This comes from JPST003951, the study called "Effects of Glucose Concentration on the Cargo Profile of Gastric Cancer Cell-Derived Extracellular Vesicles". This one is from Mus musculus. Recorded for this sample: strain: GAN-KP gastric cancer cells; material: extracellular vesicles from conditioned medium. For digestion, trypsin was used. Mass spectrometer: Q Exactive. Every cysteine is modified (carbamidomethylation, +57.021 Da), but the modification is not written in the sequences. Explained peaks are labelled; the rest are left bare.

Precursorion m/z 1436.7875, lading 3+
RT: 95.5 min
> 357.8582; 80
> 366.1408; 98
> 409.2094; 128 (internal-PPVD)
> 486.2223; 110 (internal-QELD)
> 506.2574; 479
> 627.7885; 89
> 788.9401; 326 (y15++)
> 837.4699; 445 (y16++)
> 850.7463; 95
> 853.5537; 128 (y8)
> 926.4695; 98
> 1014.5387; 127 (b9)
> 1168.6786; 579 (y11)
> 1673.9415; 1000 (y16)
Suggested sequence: VFLSPDLELQLQNVVQELDLEIVPPPVDPSMPVILNIGK (confidence 0.60); another sequence or form (confidence 0.40)
Precursor neutral mass: 4307.341 Da